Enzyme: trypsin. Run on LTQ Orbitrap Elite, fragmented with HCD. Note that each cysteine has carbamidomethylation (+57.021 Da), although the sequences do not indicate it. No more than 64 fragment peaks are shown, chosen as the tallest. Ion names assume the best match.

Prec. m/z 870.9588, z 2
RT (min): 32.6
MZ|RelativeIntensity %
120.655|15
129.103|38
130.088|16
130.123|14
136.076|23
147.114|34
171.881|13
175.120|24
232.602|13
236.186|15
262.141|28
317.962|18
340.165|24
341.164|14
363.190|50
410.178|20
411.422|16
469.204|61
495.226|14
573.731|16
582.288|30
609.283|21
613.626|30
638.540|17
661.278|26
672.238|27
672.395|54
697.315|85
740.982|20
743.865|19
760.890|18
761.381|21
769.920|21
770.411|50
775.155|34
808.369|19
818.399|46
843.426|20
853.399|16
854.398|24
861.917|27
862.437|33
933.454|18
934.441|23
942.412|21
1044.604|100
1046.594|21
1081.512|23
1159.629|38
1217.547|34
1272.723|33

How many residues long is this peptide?
Residues: 15.

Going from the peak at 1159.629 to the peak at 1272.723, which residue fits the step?
Gap: 113.094 | Match: leucine or isoleucine (L/I) | Residue mass: 113.084

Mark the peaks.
[(147.114, "y1 +K"), (262.141, "y2 +D"), (363.190, "y3 +T"), (672.395, "y6 +PIV"), (1044.604, "y9 +PFK"), (1159.629, "y10 +D"), (1272.723, "y11 +L"), (769.920, "y13^2 +HE"), (340.165, "b3 +TTH"), (469.204, "b4 +E"), (582.288, "b5 +L"), (697.315, "b6 +D"), (129.103, "y1-18"), (130.088, "y1-17"), (862.437, "precursor-17^2")]

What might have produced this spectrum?
1. TTHELDPFKPIVTDK (confidence 99%)